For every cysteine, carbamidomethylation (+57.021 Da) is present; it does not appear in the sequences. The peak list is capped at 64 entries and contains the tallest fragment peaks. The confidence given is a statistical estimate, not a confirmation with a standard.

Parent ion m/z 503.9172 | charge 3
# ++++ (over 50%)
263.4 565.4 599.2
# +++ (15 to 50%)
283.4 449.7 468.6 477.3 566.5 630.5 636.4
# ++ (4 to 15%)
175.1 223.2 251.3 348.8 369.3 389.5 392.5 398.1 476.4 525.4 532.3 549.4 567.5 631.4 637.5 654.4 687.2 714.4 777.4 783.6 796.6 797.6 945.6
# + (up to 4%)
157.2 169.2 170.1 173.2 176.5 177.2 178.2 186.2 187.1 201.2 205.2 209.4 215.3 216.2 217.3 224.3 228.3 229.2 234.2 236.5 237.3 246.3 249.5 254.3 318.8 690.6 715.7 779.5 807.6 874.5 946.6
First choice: HIGGTTFCAPVGHR
P(correct): 99%
Modifications: only the fixed ones
Calculated mass: 1508.7307 Da
Mass error: -0.6 ppm
Order not shown by the fragments: G3-F7, G12-H13
Annotated peaks: [(175.1, "y1"), (223.2, "a2"), (251.3, "b2"), (283.4, "y5^2+"), (318.8, "y6^2+"), (369.3, "y3"), (468.6, "y4"), (549.4, "b6-H2O"), (565.4, "y5"), (566.5, "y5 iso1"), (630.5, "y12^2+"), (636.4, "y6"), (637.5, "y6 iso1"), (687.2, "y13^2+"), (714.4, "b7"), (796.6, "y7"), (874.5, "b8"), (945.6, "b9")]

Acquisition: Protease used: trypsin. The peptides were measured on LTQ Orbitrap Velos. The fragment scans are low resolution (about ±0.5 m/z).